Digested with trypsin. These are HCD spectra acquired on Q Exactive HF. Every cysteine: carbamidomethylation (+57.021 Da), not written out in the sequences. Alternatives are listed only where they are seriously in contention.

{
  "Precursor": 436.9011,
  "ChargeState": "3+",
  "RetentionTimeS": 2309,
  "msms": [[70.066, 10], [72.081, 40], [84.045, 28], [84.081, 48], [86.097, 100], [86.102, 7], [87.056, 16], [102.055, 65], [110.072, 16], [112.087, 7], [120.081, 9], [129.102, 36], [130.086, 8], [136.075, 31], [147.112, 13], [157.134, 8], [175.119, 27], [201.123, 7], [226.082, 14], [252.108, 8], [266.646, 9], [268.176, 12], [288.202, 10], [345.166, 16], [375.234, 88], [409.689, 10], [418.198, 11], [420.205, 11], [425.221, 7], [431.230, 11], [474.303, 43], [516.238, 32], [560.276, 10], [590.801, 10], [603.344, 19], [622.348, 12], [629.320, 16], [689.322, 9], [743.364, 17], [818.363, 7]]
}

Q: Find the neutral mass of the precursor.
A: In daltons, 1307.681, from (m/z − 1.00728) × 3.

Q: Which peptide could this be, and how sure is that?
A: KRYEEEVSLR (99%)

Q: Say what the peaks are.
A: 86.097 is imm(L/I) | 375.234 is y3 | 102.055 is imm(E) | 84.081 is imm(K-NH3) | 474.303 is y4 | 72.081 is imm(V) | 136.075 is imm(Y) | 84.045 is imm(E-H2O) | 175.119 is y1 | 603.344 is y5 | 345.166 is b5-NH3++ | 268.176 is b2-NH3 | 418.198 is b6++ | 431.230 is parent-NH3+++ | 560.276 is b4-NH3 | 288.202 is y2 | 590.801 is y9++ | 409.689 is b6-NH3++ | 689.322 is b5-NH3 | 818.363 is b6-NH3 | 201.123 is int(SL) | 112.087 is imm(R-NH3)

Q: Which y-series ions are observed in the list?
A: y1, y2, y3, y4, y5 and y9.

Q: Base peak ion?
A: The signal at m/z 86.097 corresponds to imm(L/I), namely the immonium ion of leucine or isoleucine.

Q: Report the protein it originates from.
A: Keratin, type II cuticular Hb1 (Krt81, Q9ERE2, Mus musculus), residues 192 to 201 (not unique: other genes encoding it, 1).